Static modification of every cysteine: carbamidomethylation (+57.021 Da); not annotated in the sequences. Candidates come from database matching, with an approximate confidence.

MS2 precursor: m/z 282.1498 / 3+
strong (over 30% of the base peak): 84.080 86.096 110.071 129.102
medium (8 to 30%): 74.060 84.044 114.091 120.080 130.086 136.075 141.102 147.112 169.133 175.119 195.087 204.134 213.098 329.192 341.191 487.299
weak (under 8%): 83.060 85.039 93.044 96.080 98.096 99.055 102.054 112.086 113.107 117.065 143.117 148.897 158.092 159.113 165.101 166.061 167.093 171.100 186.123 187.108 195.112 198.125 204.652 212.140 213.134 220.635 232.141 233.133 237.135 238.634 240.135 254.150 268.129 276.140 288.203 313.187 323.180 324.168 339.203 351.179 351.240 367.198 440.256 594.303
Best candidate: M[Oxidation]IGSVHGK (confidence 99%)
Modifications: oxidation on M1 | Theoretical neutral mass: 843.4273 Da | Explained intensity: 56% | Cleavages seen: 4 of 7 | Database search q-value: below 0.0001 | Protein: Eukaryotic porin protein (TGME49_263300, A0A125YUK0) | Location: 192-199 | Species: Toxoplasma gondii | Precursor neutral mass: 843.428 Da | Order taken from the database: M1-S4
Marked peaks: 110.071 is imm. H | 84.080 is imm. K-NH3 | 86.096 is imm. L/I | 129.102 is y1-H2O | 341.191 is y3 | 74.060 is y1²⁺ | 204.134 is y2 | 130.086 is y1-NH3 | 147.112 is y1 | 171.100 is y3²⁺ | 186.123 is y2-H2O | 233.133 is a2 | 254.150 is b3-CH4SO | 440.256 is y4 | 323.180 is y3-H2O | 187.108 is y2-NH3 | 220.635 is y4²⁺ | 324.168 is y3-NH3

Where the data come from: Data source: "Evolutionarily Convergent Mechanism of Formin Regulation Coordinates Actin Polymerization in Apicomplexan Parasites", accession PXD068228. The biological material was derived from Toxoplasma gondii ME49. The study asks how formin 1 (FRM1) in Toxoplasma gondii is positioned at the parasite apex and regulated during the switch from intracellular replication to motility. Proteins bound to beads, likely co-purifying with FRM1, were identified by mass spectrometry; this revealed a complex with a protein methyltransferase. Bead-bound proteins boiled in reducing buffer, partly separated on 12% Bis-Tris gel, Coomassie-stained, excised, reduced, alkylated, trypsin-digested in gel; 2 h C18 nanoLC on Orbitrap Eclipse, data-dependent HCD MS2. Recorded for this sample: strain: ME49; extract: in-gel tryptic digest. Proteins were proteolysed with trypsin. Spectrometer: Orbitrap Eclipse.